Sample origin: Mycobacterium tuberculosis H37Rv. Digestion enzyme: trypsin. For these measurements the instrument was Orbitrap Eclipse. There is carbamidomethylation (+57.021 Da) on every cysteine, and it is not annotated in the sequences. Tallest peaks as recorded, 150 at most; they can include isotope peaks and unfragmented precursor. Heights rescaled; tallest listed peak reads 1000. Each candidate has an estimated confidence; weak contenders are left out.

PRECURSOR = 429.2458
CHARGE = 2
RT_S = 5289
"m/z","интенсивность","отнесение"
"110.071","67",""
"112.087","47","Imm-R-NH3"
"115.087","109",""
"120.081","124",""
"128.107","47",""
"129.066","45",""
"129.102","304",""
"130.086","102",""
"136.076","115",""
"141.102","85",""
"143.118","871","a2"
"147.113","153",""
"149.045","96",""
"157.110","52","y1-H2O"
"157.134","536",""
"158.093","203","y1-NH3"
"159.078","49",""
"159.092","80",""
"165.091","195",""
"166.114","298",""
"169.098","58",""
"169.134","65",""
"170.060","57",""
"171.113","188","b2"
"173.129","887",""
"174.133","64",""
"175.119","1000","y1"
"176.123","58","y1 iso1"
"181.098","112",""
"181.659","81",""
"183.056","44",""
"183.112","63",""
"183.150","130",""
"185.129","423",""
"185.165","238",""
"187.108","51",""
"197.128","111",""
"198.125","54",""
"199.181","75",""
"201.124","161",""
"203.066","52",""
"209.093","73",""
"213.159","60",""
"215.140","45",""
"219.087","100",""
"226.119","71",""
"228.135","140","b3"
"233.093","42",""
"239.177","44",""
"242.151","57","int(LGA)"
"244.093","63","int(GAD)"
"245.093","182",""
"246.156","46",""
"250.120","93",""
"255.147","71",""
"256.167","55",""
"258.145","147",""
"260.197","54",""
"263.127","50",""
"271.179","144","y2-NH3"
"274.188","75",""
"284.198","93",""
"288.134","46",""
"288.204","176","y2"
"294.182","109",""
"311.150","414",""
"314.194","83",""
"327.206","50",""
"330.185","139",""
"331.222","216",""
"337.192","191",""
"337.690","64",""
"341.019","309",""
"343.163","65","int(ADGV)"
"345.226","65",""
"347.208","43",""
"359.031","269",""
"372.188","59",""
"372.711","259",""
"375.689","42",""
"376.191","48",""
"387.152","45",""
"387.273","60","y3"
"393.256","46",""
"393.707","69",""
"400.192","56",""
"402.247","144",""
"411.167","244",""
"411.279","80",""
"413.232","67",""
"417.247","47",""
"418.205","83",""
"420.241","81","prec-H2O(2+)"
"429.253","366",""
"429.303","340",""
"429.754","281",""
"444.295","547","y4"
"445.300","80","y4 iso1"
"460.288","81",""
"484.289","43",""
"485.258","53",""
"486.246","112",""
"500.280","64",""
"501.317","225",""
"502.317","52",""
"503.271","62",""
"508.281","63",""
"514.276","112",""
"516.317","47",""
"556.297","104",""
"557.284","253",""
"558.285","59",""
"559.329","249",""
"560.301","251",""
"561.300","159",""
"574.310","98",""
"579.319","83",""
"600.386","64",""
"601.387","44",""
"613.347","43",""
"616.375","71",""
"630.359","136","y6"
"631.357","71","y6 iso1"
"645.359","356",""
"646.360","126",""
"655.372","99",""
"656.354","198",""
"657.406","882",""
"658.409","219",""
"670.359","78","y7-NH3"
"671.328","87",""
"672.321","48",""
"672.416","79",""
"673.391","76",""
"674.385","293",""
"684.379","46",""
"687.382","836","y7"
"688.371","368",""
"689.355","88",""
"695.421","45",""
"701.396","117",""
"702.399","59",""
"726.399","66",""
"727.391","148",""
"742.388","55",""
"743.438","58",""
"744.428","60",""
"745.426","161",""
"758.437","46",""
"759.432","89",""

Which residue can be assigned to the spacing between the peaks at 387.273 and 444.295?
Observed difference: 57.022. Matching residue: glycine (G). Residue mass: 57.021.

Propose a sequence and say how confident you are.
GLGADGVLR, 0.99

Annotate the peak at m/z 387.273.
The annotation at m/z 387.273 is y3, which stands for the last 3 residues (VLR), charge 1+.

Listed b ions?
b2 and b3.

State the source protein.
Diaminopimelate epimerase (dapF, P9WP19), residues 39 to 47.